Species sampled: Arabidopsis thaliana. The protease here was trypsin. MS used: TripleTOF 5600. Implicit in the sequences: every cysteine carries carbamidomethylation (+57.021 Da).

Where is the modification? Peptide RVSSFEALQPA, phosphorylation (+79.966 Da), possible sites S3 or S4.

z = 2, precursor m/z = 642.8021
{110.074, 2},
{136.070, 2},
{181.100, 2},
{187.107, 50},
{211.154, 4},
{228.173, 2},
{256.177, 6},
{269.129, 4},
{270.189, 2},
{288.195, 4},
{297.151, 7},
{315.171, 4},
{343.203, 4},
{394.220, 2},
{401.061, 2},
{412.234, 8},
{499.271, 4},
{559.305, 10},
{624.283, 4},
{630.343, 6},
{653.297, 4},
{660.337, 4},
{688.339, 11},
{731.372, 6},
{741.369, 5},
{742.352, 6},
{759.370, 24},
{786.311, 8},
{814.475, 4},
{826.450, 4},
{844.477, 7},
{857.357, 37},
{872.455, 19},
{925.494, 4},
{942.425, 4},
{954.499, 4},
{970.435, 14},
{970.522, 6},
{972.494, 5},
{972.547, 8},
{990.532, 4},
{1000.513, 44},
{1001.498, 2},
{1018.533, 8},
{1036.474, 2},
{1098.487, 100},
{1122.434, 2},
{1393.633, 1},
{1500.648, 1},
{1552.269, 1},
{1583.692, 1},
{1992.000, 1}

RVSS[+79.9663]FEALQPA, with S4 as the site. The ions b3 at 343.203 and y8 at 942.425 fit S4 and not S3.

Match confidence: strong
Alternatives: RVS[+79.9663]SFEALQPA [very weak]
Labelled peaks (best match): y2 at 187.107 | a2 at 228.173 | b2 at 256.177 | y3-H2O at 297.151 | y3 at 315.171 | b3 at 343.203 | b4-H3PO4 at 412.234 | y5 at 499.271 | b5-H3PO4 at 559.305 | b6-H3PO4 at 688.339 | b7-H3PO4 at 759.370 | b6 at 786.311 | b7 at 857.357 | b8-H3PO4 at 872.455 | y8 at 942.425 | b8 at 970.435 | b9-H3PO4 at 1000.513 | b9 at 1098.487